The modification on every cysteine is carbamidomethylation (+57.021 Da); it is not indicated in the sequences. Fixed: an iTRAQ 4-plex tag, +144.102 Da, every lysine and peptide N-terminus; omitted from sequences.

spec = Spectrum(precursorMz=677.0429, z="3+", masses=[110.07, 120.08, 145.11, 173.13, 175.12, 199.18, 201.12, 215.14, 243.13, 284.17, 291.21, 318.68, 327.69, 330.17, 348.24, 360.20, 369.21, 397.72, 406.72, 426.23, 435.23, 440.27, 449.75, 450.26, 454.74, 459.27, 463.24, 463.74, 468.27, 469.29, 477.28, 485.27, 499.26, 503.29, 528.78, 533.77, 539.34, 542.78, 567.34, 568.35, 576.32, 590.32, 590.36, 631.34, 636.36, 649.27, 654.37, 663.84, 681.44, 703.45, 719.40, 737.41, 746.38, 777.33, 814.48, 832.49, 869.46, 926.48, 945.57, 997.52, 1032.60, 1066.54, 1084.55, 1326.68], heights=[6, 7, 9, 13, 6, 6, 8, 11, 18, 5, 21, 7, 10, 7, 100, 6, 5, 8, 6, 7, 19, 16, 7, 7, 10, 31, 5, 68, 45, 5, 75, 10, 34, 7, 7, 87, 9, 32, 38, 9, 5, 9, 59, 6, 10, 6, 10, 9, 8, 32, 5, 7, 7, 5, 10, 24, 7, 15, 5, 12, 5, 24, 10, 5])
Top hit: VSHVSTGGGASLELLEGK 99%
Modifications: only the fixed ones; Formula: C82[13C]6H149N23[15N]2O29; Cleavages seen: 14 of 17; Residues whose order the peaks leave open: V1-H3, T6-G7
Annotated peaks: 348.24 -> y2 | 533.77 -> b11-H2O++ | 477.28 -> y3 | 463.74 -> b9++ | 590.36 -> y4 | 468.27 -> b3 | 567.34 -> b4 | 499.26 -> b10++ | 703.45 -> y5 | 542.78 -> b11++ | 459.27 -> y3-H2O | 832.49 -> y6 | 1066.54 -> b11-H2O | 291.21 -> y1 | 435.23 -> b8++ | 243.13 -> int(LE) | 440.27 -> a3 | 926.48 -> b9 | 173.13 -> int(SL-CO) | 997.52 -> b10 | 215.14 -> int(LE-CO) | 327.69 -> b5++ | 454.74 -> b9-H2O++ | 814.48 -> y6-H2O | 636.36 -> b5-H2O | 654.37 -> b5 | 1084.55 -> b11 | 663.84 -> b13++ | 590.32 -> b12-H2O++ | 145.11 -> whole tag | 539.34 -> a4 | 201.12 -> int(SL) | 397.72 -> b7-H2O++ | 318.68 -> b5-H2O++ | 426.23 -> b8-H2O++ | 450.26 -> b3-H2O | 737.41 -> b6-H2O | 330.17 -> int(SLE) | 869.46 -> b8 | 110.07 -> H immonium | 406.72 -> b7++ | 1326.68 -> b13 | 1032.60 -> y8 | 945.57 -> y7 | 369.21 -> b6-H2O++ | 284.17 -> b4++

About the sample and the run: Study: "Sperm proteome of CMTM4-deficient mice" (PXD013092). organism=Mus musculus. Conditions of this sample: material: sperm; itraq mix: Cmtm4 knockout and wild type. The digestion used trypsin. Data acquired on Q Exactive.